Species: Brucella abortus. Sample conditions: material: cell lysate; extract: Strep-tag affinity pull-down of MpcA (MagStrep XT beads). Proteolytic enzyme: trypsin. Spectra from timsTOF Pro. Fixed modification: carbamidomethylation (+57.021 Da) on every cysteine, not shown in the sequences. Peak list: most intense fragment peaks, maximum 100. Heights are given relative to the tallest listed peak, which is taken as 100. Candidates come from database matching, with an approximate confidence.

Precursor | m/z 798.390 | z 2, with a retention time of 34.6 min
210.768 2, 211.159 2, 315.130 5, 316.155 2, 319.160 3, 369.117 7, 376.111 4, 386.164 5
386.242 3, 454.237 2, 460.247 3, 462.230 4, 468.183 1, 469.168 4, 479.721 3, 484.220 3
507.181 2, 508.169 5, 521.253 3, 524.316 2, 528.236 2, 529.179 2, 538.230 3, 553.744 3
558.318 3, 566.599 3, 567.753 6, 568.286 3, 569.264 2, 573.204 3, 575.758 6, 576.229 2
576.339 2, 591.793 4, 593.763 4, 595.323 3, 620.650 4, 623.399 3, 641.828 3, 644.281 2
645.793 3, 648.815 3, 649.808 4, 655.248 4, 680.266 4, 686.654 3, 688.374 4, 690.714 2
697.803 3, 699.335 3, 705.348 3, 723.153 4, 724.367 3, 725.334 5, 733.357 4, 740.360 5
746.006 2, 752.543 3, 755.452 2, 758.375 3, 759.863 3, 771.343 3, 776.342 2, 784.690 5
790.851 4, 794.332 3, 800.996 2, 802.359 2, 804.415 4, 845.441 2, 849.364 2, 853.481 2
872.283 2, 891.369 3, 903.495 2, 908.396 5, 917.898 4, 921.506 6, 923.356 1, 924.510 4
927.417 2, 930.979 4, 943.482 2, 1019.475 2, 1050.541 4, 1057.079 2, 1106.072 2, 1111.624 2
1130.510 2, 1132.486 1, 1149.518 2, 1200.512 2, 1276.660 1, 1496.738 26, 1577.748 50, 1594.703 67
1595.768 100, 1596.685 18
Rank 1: QADGNWHVNQWLK
Assignment confidence: fairly high
Modified residues: none | Elemental formula: C72H102N22O20 | Intensity explained: 26% | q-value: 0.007 | Observed mass: 1594.765 Da | Stretches of unproven order: Q1-D3, G4-W6, H7-V8, N9-Q10, W11-L12
Peak identities: 1595.768 [parent]; 575.758 [b10 2+]; 725.334 [b12 2+]; 315.130 [b3]; 908.396 [b8]; 469.168 [b5-NH3]; 924.510 [y7]; 688.374 [y5]; 655.248 [b6-NH3]; 891.369 [b8-NH3]; 454.237 [y7-NH3 2+]; 468.183 [b5-H2O]; 1132.486 [b10-H2O]